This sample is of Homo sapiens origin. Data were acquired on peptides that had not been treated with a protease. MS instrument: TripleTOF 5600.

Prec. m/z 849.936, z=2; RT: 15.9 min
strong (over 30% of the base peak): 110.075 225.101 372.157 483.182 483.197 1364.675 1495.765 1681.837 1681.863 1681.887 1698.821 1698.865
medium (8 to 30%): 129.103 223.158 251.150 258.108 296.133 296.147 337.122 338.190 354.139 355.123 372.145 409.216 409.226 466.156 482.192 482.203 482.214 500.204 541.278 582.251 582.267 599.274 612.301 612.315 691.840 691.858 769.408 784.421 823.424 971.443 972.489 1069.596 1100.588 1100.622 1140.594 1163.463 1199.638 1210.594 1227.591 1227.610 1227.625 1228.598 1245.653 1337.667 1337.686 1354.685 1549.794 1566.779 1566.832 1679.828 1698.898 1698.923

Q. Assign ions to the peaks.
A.
541.278 y5
612.315 y6
972.489 y9
1100.588 y10
1199.638 y11
372.157 b3
500.204 b4
599.274 b5
1245.653 b11
691.840 b12^2
1495.765 b13
1566.779 b14
225.101 b2-H2O
354.139 b3-H2O
355.123 b3-NH3
482.203 b4-H2O
483.182 b4-NH3
582.251 b5-NH3
823.424 b7-H2O
971.443 b8-NH3
1140.594 b10-H2O
1227.610 b11-H2O
1228.598 b11-NH3
1364.675 b12-H2O
1549.794 b14-NH3
1698.865 prec
296.133 int. ASH
409.216 int. ASHI

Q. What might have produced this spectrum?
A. QNEQVKNFVASHIAN - very strong